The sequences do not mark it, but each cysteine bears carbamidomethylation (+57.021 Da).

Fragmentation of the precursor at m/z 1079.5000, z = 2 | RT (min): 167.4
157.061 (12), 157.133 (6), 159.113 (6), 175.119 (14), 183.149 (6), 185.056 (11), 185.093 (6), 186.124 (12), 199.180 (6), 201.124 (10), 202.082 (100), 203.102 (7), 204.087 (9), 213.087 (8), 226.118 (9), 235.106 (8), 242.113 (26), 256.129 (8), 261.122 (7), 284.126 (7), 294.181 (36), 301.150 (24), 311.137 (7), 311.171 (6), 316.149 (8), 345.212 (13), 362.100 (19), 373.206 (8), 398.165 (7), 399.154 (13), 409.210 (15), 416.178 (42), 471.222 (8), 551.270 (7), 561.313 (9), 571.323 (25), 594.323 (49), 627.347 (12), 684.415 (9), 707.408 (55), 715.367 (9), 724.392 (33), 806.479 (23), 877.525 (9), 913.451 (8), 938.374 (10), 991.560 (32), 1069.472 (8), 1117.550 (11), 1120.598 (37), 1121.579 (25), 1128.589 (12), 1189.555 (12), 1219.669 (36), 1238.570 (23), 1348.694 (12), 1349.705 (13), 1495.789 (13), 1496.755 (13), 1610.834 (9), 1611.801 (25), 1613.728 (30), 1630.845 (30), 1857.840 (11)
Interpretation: SNVDMDFEVENAVLGKDFK with an M+1 precursor, probable
PTMs: none | Theoretical neutral mass: 2156.0096 Da | Matched intensity: 52% | Backbone bonds with an ion: 14 of 18 | Protein: Coagulation factor XIII A chain (F13A1, P00488) | Protein positions: 517-535 | Taxon: Homo sapiens | Measured neutral mass: 2156.985 Da (M+1 peak)
Identified fragments: y_2 = 294.181; y_3 = 409.210; y_5 = 594.323; y_6 = 707.408; y_7 = 806.479; y_8 = 877.525; y_9 = 991.560; y_10 = 1120.598; y_11 = 1219.669; y_12 = 1348.694; y_13 = 1495.789; b_2 = 202.082; b_3 = 301.150; b_4 = 416.178; b_2-17 = 185.056; b_3-17 = 284.126; b_4-18 = 398.165; b_4-17 = 399.154; internal GK = 186.124; internal DMD = 362.100; y_12 iso1 = 1349.705

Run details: Species of origin: Homo sapiens. Experimental condition: material: colon mucosa biopsy (sigmoid); clinical group: ulcerative colitis (non-inflamed tissue); method: nanoLC C18, Q Exactive Plus, positive DDA, label-free. The proteins were cleaved with trypsin. Fragmentation type: HCD.